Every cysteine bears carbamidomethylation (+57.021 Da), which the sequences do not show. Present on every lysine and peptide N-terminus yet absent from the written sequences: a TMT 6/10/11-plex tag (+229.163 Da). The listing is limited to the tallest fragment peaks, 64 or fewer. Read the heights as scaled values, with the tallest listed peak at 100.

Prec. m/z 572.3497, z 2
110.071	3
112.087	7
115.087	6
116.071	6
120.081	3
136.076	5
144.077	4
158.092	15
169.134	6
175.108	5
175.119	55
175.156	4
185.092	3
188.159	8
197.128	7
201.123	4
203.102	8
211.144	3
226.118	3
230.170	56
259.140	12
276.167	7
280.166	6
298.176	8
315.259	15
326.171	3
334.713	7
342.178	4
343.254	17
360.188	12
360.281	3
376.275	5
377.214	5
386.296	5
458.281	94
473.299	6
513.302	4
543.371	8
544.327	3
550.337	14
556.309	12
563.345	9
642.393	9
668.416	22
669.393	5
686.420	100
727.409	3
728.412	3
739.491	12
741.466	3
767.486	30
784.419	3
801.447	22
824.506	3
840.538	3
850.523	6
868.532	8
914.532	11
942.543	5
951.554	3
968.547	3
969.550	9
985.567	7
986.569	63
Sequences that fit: {"LDLPVTTR": "98%"}
Modified residues: only the fixed ones
Monoisotopic mass: 1142.6862 Da
Share of listed intensity explained: 73%
Bond coverage: 6 of 7
Organism: Homo sapiens
Neutral mass: 1142.685 Da
Residues the ladder does not order: L3-P4
Annotation:
- y1, 175.119
- y2, 276.167
- y3, 377.214
- y6, 686.420
- y7, 801.447
- b1, 343.254
- b2, 458.281
- b4, 668.416
- b5, 767.486
- b6, 868.532
- y1-17, 158.092
- y2-17, 259.140
- y3-17, 360.188
- y5-17, 556.309
- y6-17, 669.393
- y7-17, 784.419
- b6-18, 850.523
- a1, 315.259
- a3, 543.371
- a5, 739.491
- a6, 840.538
- p-18^2, 563.345
- internal PV-28, 169.134
- internal TT-28, 175.108
- internal TT-18, 185.092
- internal PV, 197.128
- internal VT, 201.123
- internal TT, 203.102
- internal LP, 211.144
- internal PVT-18, 280.166
- internal PVT, 298.176
- internal DLP, 326.171
- R-17 immonium, 112.087
- intact tag, 230.170

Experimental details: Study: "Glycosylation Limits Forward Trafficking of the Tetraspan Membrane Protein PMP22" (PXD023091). Material from Homo sapiens was analysed. Experimental condition: strain: HEK293; material: cell lysate; treatment: anti-myc co-immunoprecipitation (PMP22 bait); extract: anti-myc immunoprecipitate; method: TMT 6-plex, MudPIT LC-MS/MS. Protein cleavage by trypsin. The fragmentation method was HCD.